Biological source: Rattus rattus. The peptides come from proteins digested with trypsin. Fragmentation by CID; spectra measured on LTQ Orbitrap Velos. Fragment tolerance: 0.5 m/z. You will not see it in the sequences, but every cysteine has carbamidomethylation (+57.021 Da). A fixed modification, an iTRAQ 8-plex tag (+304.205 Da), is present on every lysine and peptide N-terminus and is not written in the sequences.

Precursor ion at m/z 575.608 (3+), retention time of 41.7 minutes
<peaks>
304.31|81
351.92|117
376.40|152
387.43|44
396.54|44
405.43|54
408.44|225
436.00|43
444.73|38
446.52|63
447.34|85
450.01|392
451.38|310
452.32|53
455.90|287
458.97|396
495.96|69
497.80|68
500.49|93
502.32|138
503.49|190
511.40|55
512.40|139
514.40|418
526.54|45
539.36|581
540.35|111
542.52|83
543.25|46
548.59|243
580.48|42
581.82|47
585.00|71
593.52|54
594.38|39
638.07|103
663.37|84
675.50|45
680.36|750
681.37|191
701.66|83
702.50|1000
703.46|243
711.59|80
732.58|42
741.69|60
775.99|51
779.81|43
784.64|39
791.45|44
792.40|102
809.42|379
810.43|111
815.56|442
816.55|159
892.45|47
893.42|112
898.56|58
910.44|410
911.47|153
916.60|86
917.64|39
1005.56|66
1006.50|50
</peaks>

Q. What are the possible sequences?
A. AYYLTENDM(ox)ER - 0.99

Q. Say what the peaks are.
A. 702.50 b3 | 680.36 y5 | 539.36 b2 | 815.56 b4 | 514.40 b6-H2O 2+ | 910.44 y7 | 458.97 b5 2+ | 450.01 b5-H2O 2+ | 809.42 y6 | 451.38 y3 | 455.90 y7 2+ | 703.46 b3 M+1 | 408.44 b4 2+ | 681.37 y5 M+1 | 503.49 y8-H2O 2+ | 816.55 b4 M+1 | 911.47 y7 M+1 | 376.40 b1 | 512.40 y8 2+ | 351.92 b3 2+ | 893.42 y7-NH3 | 540.35 b2 M+1 | 810.43 y6 M+1 | 638.07 b8 2+ | 792.40 y6-NH3 | 916.60 b5 | 663.37 y5-NH3 | 304.31 y2 | 711.59 b9 2+ | 1005.56 y8-H2O | 898.56 b5-H2O | 511.40 a2 | 405.43 y6 2+ | 452.32 y3 M+1 | 775.99 b10 2+ | 892.45 y7-H2O | 675.50 y10 2+ | 580.48 b7 2+ | 917.64 b5 M+1

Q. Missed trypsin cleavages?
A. No missed sites.

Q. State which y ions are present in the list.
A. y2, y3, y5, y6, y7, y8 and y10.

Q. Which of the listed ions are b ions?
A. b1, b2, b3, b4, b5, b7, b8, b9 and b10.

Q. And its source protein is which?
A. Syndetin (Vps50, F1LSG8, Rattus norvegicus), residues 909 to 919 (not unique: other genes encoding it, 2).